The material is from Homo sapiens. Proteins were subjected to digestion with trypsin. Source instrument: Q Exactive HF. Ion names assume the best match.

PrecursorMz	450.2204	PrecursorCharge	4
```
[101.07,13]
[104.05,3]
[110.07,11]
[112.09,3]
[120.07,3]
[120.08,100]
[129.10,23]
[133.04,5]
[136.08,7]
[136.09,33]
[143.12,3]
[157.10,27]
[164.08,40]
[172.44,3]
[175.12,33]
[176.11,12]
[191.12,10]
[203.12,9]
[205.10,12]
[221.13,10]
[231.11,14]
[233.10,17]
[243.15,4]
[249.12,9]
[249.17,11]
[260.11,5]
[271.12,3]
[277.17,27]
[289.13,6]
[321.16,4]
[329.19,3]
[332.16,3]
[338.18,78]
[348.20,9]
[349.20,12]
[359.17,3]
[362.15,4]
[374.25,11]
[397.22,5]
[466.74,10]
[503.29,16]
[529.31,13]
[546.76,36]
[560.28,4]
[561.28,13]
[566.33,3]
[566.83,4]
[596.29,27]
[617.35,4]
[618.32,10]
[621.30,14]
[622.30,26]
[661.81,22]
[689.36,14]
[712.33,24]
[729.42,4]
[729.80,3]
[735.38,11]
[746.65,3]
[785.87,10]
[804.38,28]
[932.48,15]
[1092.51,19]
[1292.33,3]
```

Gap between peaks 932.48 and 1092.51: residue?
Gap 160.03: cysteine (C) with carbamidomethylation, residue mass 160.03.

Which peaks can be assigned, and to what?
175.12 is y1, 374.25 is y3, 503.29 is y4, 618.32 is y5, 689.36 is y6, 804.38 is y7, 932.48 is y8, 466.74 is y8^2+, 1092.51 is y9, 546.76 is y9^2+, 596.29 is y10^2+, 661.81 is y11^2+, 712.33 is y12^2+, 785.87 is y13^2+, 157.10 is b2, 243.15 is y4-H2O^2+, 129.10 is a2, 205.10 is TM-CO internal, 221.13 is FT-CO internal, 231.11 is FT-H2O internal, 233.10 is TM internal, 249.12 is FT internal, 260.11 is VC[Carbamidomethyl] internal, 289.13 is C[Carbamidomethyl]K internal, 104.05 is Imm-M, 112.09 is Imm-R-NH3, 120.08 is Imm-F, 133.04 is Imm-C(cam)

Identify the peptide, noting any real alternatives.
1) VGAFTMVC[Carbamidomethyl]KDADEAKR - 99%

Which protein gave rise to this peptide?
Aspartate aminotransferase, mitochondrial (GOT2, P00505), residues 288 to 303.